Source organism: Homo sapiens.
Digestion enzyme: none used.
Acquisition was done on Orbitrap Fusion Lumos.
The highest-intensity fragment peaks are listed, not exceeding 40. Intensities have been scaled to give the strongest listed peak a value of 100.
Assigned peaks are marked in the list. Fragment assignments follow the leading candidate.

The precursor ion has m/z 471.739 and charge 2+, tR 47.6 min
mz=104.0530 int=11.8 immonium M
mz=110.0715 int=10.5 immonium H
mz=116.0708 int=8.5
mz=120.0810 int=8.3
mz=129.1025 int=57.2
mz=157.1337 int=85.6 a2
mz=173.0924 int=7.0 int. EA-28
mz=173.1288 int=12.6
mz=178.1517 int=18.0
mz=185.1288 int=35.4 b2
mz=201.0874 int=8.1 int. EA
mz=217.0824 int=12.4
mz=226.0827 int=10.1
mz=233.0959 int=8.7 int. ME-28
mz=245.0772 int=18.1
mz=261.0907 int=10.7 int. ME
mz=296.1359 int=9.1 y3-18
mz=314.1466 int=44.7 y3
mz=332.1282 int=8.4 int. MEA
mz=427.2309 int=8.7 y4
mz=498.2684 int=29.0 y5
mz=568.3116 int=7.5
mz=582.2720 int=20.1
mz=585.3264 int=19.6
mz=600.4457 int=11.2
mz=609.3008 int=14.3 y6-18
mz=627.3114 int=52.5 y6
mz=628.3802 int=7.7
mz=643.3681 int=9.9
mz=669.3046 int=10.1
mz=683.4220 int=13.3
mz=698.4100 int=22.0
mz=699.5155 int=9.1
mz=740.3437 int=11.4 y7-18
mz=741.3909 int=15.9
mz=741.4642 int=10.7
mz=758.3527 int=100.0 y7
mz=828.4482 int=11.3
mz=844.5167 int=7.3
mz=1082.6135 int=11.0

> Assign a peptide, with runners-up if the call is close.
- ALMEAIHSA (confidence 99%)

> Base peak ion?
At m/z 758.3527: y7, corresponding to the last 7 residues (MEAIHSA), charge 1+.

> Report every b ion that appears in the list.
b2.